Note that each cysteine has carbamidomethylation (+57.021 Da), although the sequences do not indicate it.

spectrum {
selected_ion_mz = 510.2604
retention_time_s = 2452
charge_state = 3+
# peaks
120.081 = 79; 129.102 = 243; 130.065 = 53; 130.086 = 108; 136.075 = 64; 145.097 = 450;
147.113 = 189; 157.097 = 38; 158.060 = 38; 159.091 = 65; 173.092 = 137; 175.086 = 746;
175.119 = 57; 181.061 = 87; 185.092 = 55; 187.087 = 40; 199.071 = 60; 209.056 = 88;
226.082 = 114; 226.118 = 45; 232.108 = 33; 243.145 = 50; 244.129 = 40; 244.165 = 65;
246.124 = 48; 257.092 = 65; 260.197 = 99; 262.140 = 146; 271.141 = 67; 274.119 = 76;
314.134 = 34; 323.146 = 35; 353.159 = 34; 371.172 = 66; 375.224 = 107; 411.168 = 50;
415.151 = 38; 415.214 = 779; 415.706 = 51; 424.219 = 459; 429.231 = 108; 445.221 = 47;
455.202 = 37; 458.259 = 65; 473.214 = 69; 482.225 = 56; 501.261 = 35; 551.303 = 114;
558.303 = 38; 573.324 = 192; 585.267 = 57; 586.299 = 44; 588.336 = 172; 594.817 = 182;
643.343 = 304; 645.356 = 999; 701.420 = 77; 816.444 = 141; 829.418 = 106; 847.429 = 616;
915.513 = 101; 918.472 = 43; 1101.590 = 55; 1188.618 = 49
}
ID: ENPSWVDKPSEIK (near certain)
PTMs: none
Elemental formula: C68H105N17O23
Precursor error: +1.6 ppm
Intensity explained: 28%
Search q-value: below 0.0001
Protein: DUF220 domain-containing protein (KIW84_043673, A0A9D4XIY8)
Location: 88-100
Residues the ladder does not order: E1-N2, P9-E11
Identified fragments: 643.343: y11++; 129.102: y1-H2O; 573.324: y5; 147.113: y1; 594.817: y10++; 816.444: y7; 226.082: b2-H2O; 551.303: y9++; 429.231: y11+++; 130.086: y1-NH3; 915.513: y8; 260.197: y2; 701.420: y6; 371.172: int PSW; 458.259: y8++; 159.091: imm(W); 585.267: int PSWVD; 1101.590: y9; 1188.618: y10; 586.299: y10-NH3++; 353.159: int PSW-H2O; 314.134: int PSE

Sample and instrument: organism=Lathyrus oleraceus. Sample details: material: chloroplast membrane fraction; extract: sucrose gradient membrane fraction, in-gel tryptic digest. The digesting enzyme was trypsin. Source instrument: Orbitrap Eclipse.